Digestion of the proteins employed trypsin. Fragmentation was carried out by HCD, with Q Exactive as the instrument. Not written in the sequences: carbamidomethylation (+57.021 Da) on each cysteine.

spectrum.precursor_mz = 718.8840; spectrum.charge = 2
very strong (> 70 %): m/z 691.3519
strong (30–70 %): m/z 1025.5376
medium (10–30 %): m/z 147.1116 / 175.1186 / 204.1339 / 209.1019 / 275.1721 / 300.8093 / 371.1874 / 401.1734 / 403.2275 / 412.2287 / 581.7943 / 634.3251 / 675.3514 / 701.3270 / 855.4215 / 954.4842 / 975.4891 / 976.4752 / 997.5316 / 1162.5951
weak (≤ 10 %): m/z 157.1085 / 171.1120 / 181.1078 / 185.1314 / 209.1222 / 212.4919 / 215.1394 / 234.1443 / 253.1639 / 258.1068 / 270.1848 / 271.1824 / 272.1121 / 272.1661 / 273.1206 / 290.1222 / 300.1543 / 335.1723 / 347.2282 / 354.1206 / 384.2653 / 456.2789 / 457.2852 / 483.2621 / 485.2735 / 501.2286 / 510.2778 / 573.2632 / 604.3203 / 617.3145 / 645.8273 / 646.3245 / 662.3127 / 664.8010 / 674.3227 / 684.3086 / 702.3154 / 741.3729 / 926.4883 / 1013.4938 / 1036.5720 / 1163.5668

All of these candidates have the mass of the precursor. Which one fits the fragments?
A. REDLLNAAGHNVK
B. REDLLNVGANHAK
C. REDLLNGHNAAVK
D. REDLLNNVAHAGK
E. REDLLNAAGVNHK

(D)
Match counts for b and y ions: 4 for A, 4 for B, 4 for C, 14 for D and 4 for E.

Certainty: almost certain, 99%
Assignments: y1 = 147.1116 | y2 = 204.1339 | y3 = 275.1721 | b3 = 401.1734 | y4 = 412.2287 | y5 = 483.2621 | y10-NH3++ = 510.2778 | b10++ = 581.7943 | b11++ = 617.3145 | b12++ = 645.8273 | b12++ 13C = 646.3245 | b6 = 741.3729 | b7 = 855.4215 | b8 = 954.4842 | a9 = 997.5316 | b9 = 1025.5376 | y10 = 1036.5720 | b10 = 1162.5951